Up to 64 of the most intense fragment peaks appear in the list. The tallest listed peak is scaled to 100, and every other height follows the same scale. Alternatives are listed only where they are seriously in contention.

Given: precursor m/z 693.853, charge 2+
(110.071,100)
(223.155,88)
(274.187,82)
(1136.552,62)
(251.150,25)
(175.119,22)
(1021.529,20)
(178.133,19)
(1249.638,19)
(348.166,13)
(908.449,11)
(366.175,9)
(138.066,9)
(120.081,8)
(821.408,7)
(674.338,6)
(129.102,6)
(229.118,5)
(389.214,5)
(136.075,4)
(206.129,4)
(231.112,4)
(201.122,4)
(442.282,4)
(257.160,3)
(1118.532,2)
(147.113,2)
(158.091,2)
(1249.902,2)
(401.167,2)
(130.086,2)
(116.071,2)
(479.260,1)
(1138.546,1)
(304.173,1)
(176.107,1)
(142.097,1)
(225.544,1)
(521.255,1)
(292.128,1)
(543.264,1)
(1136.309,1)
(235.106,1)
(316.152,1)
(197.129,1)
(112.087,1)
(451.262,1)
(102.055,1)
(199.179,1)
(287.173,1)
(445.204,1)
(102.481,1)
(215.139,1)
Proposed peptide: HIDLSFGVEDVR, probability 99%
PTMs: none
Elemental formula: C61H95N17O20
Bond coverage: 9 of 11
Protein: TAXI family TRAP transporter solute receptor (HMPREF9195_02351, A0AA87TDX4)
Neutral mass: 1385.691 Da
Residues whose order the peaks leave open: G7-E9
Fragment annotation:
- 175.119: y1
- 274.187: y2
- 389.214: y3
- 674.338: y6
- 821.408: y7
- 908.449: y8
- 1021.529: y9
- 1136.552: y10
- 1249.638: y11
- 251.150: b2
- 366.175: b3
- 479.260: b4
- 158.091: y1-NH3
- 257.160: y2-NH3
- 1118.532: y10-H2O
- 348.166: b3-H2O
- 223.155: a2
- 451.262: a4
- 201.122: internal-LS
- 229.118: internal-ID
- 235.106: internal-SF
- 292.128: internal-SFG
- 316.152: internal-DLS
- 401.167: internal-GVED
- 102.055: imm. E
- 110.071: imm. H
- 112.087: imm. R-NH3
- 120.081: imm. F

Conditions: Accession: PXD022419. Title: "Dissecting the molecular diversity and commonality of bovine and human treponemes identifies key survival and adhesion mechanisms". Sample conditions: material: cell pellet. The peptides come from proteins digested with trypsin. Data were collected on Q Exactive.